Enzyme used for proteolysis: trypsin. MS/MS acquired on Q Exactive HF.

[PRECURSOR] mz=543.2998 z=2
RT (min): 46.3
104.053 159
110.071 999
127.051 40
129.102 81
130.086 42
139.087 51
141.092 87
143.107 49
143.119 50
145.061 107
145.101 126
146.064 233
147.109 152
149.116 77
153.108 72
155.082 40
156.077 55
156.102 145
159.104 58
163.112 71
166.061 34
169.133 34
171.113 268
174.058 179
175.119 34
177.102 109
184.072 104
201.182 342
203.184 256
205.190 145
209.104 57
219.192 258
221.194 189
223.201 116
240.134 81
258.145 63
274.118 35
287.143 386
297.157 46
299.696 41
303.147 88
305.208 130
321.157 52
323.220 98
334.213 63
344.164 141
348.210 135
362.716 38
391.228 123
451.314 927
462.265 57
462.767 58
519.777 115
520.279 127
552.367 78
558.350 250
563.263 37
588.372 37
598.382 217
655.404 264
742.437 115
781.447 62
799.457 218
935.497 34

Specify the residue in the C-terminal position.
K, lysine.

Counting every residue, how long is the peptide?
It has 7 residues.

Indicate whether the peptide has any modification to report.
Yes - acetylation on the N-terminus and an iTRAQ 8-plex tag on K7.

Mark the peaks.
ion	m/z
y1 +K[iTRAQ8plex]	451.31
y2 +F	598.38
y3 +G	655.40
y4 +S	742.44
y5 +G	799.46
b1 +[Acetyl]-M	174.06
b2 +L	287.14
b3 +G	344.16
y4-H2O++	362.72
y5-H2O	781.45
y5-H2O++	391.23
a1	146.06
LGS-H2O internal	240.13
LGS internal	258.15
imm. M	104.05
intact tag	305.21

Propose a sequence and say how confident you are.
[Acetyl]-MLGSGFK[iTRAQ8plex] - very high

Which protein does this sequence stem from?
IST1 homolog (IST1, A0A452DRI6), residues 1 to 7 (not unique: other genes encoding it, 1).

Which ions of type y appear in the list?
y1, y2, y3, y4 and y5.